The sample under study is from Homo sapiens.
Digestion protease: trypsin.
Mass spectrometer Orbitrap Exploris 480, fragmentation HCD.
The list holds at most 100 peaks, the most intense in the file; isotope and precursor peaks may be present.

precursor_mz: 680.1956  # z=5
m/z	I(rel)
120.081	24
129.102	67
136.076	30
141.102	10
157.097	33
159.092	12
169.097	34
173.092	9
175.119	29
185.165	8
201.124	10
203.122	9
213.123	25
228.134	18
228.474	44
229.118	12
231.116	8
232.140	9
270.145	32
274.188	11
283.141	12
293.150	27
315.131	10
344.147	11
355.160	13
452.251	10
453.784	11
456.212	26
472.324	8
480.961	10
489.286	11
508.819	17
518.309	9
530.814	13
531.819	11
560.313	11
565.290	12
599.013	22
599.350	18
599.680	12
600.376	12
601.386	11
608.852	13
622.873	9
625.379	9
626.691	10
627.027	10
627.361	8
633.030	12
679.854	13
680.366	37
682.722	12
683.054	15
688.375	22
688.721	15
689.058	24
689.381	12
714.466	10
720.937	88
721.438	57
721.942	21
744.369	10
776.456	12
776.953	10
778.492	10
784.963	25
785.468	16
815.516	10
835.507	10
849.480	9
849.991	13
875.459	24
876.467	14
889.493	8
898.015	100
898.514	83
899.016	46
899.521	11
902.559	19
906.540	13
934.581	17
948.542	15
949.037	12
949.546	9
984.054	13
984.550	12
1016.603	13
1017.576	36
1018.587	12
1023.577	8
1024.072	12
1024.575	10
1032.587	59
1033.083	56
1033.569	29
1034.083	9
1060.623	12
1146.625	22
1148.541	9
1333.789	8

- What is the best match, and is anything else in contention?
  GVAGALRPLVQATVPATPEQPVLDLKRPFLSR
Confidence: secure, 99%
Other candidates: none

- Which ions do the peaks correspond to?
  898.015 y15^2; 720.937 y12^2; 898.514 y15^2 13C; 129.102 a2; 1032.587 y18^2; 721.438 y12^2 13C; 1033.083 y18^2 13C; 899.016 y15^2 13C2; 169.097 internal PA; 157.097 b2; 270.145 internal PAT; 175.119 y1; 784.963 y13^2; 120.081 imm. F; 689.058 y18^3 13C; 599.013 y15^3; 721.942 y12^2 13C2; 599.350 y15^3 13C; 228.134 b3; 934.581 b10; 508.819 y8^2; 785.468 y13^2 13C; 948.542 y16^2; 688.721 y18^3; 608.852 b13-H2O^2; 984.054 y17^2; 849.991 precursor^4; 355.160 internal PEQ; 984.550 y17^2 13C; 229.118 internal LD; 599.680 y15^3 13C2; 776.456 y13-NH3^2; 1024.072 y18-NH3^2; 949.037 y16^2 13C; 899.521 y15^2 13C3; 141.102 internal PA-CO; 835.507 b9; 201.124 internal TV; 776.953 y13-NH3^2 13C; 480.961 y12^3; 1024.575 y18-NH3^2 13C; 849.480 y14^2; 622.873 y10^2; 949.546 y16^2 13C2; 625.379 b7; 173.092 internal AT; 1333.789 b14; 889.493 y15-NH3^2; 1023.577 y18-H2O^2

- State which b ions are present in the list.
  b2, b3, b7, b9, b10 and b14.

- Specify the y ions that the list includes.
  y1, y8, y10, y12, y13, y14, y15, y16, y17 and y18.

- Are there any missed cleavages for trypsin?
  Missed after K26; count 1.

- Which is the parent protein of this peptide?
  Putative cytochrome b-c1 complex subunit Rieske-like protein 1 (UQCRFS1P1, P0C7P4), residues 30 to 61 (not unique: other genes encoding it, 1).